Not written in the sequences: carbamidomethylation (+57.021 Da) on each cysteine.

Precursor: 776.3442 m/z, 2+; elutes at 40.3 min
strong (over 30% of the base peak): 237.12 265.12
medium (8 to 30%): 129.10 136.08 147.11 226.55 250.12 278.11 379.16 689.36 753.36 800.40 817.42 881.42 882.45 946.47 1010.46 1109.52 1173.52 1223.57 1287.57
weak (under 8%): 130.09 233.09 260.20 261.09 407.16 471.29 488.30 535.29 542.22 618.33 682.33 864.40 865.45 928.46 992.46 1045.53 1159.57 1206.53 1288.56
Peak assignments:
147.11 → y1
260.20 → y2
535.29 → y4
682.33 → y5
753.36 → y6
881.42 → y7
1010.46 → y8
1173.52 → y9
1287.57 → y10
265.12 → b2
379.16 → b3
542.22 → b4
129.10 → y1-H2O
130.09 → y1-NH3
471.29 → y4-CH4SO
618.33 → y5-CH4SO
689.36 → y6-CH4SO
817.42 → y7-CH4SO
864.40 → y7-NH3
946.47 → y8-CH4SO
992.46 → y8-H2O
1109.52 → y9-CH4SO
1223.57 → y10-CH4SO
237.12 → a2
250.12 → internal YN-CO
278.11 → internal YN
407.16 → internal NYE
136.08 → imm(Y)
Top candidate: TYNYEQAM[+15.9949]M[+15.9949]QLK (prob. 99%)
Chemical formula: C66H102N16O23S2; Intensity explained: 85%; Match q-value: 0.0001; Protein: Methylthioribose-1-phosphate isomerase (mtnA, H9U9M0); Position in protein: 79-90; Organism: Fervidobacterium pennivorans; Neutral mass: 1550.674 Da; Stretches of unproven order: T1-Y2, M9-Q10

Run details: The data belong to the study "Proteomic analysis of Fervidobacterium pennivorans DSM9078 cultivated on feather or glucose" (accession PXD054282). Taxon: Fervidobacterium pennivorans DSM 9078. Sample details: strain: DSM 9078; genome: CP003260. The protease used was trypsin. Instrument | Orbitrap Exploris 480.